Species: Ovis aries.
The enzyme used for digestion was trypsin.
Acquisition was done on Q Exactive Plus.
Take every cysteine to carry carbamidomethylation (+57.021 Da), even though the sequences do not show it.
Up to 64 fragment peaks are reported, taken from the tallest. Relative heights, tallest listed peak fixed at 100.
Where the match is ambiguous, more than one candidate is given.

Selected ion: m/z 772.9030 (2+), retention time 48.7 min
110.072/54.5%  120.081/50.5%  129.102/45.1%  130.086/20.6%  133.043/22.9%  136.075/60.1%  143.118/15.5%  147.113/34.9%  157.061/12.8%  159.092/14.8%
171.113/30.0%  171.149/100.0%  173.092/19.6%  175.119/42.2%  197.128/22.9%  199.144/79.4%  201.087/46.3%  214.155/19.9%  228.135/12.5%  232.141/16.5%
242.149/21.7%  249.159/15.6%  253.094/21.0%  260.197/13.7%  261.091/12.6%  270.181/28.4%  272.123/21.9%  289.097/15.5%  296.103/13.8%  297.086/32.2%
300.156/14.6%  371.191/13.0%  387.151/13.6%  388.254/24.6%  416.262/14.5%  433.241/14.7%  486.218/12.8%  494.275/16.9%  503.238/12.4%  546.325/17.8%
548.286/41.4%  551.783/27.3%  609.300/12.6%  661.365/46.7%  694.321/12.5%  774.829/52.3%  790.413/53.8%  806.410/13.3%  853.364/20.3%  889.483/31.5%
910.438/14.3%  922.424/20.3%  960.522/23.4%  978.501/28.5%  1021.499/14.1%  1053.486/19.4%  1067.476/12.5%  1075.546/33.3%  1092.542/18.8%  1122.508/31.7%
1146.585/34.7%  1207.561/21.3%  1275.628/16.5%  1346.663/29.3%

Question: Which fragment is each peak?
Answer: [(171.149, "a2"), (199.144, "b2"), (790.413, "y7"), (661.365, "y6"), (129.102, "y1-H2O"), (548.286, "y5"), (147.113, "y1"), (1146.585, "y11"), (1075.546, "y10"), (889.483, "y8"), (1346.663, "y13"), (270.181, "b3"), (388.254, "y4"), (960.522, "y9"), (133.043, "imm. C(cam)"), (272.123, "int(AEA)"), (242.149, "int(GAL)"), (130.086, "y1-NH3"), (1275.628, "y12"), (289.097, "int(CGA)"), (300.156, "int(VAE)"), (260.197, "y2"), (387.151, "int(AEAD)"), (371.191, "int(VAEA)")]

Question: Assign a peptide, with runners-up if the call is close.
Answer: VVAEADAVELCGALK
Estimated confidence: 99%

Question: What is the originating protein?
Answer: Uncharacterized protein (LOC101103072, A0AC11CBV4), residues 192 to 206; the same sequence is also encoded elsewhere (other genes: 1).

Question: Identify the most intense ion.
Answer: The peak at m/z 171.149 is a2: the first 2 residues (VV), charge 1+, minus CO.